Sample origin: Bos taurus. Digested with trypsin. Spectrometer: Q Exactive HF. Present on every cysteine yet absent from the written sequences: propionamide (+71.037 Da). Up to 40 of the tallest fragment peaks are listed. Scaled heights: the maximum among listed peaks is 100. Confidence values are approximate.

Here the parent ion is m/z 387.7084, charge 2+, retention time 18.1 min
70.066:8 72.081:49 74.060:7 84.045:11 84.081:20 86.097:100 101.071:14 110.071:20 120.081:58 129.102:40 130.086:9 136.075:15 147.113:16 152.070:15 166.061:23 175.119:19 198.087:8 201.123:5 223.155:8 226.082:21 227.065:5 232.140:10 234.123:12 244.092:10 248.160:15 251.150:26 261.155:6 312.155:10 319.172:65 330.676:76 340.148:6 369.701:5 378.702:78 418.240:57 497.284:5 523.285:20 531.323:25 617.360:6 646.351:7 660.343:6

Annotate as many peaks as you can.
mz,ion
175.119,y1 +R
232.140,y2 +G
319.172,y3 +S
418.240,y4 +V
531.323,y5 +I
646.351,y6 +D
244.092,b2 +QD
226.082,b2-H2O
227.065,b2-NH3
340.148,b3-NH3
101.071,a1
378.702,prec-H2O^2+
72.081,imm. V
84.045,imm. Q-NH3
86.097,imm. L/I

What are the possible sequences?
1. QDIVSGR (confidence 99%)

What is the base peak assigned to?
At m/z 86.097 the ion is imm. L/I, which denotes the immonium ion of leucine or isoleucine.

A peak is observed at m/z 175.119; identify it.
mz=175.119; ion=y1; description=the last residue (R), charge 1+